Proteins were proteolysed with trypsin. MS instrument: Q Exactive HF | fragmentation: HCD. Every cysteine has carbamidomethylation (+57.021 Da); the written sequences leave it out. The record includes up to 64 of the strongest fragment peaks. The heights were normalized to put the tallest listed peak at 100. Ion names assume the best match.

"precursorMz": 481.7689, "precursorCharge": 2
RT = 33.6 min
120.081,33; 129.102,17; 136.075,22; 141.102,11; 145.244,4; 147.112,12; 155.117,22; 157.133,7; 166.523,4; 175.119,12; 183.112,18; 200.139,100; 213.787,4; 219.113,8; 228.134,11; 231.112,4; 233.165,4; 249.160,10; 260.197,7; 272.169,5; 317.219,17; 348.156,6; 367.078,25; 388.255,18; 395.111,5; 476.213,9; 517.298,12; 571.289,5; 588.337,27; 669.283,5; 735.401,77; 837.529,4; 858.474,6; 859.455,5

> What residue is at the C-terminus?
Lysine (K).

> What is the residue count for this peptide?
Peptide length = 9 residues.

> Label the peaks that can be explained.
ion	m/z
y1	147.112
y2	260.197
y3	317.219
y4	388.255
y5	517.298
y6	588.337
y7	735.401
b2	228.134
y1-H2O	129.102
a2	200.139
internal FA	219.113
internal FAE	348.156
F immonium	120.081

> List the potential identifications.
{"NIFAEAGLK": "99%"}

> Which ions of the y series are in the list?
y1, y2, y3, y4, y5, y6 and y7.

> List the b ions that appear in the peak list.
b2.

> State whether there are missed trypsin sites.
Zero.